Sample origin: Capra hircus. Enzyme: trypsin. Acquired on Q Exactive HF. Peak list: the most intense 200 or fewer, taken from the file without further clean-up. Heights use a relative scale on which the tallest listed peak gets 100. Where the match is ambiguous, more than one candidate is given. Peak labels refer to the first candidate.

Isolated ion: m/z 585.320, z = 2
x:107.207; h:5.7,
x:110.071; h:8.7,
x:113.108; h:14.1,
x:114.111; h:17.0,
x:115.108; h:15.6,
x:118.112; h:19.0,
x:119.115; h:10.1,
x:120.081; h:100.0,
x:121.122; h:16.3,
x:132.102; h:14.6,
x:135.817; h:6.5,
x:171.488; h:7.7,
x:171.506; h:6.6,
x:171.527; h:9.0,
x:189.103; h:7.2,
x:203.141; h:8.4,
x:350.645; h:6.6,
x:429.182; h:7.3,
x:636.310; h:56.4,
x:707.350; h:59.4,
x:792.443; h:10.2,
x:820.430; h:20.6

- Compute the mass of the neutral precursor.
  Subtract 1.00728 from the m/z and multiply the result by 2: 1168.625 Da.

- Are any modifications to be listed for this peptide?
  Yes. What should be reported: an iTRAQ 8-plex tag on the N-terminus.

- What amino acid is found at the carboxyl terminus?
  Leucine or isoleucine (L/I)

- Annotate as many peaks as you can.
  132.102: y1, 203.141: y2, 636.310: b3, 707.350: b4, 820.430: b5, 792.443: a5, 113.108: reporter, 114.111: reporter, 115.108: reporter, 118.112: reporter, 119.115: reporter, 121.122: reporter

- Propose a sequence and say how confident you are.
  (itraq8)-SEDALFAL
Probability correct: 99%
Lower-ranked matches: -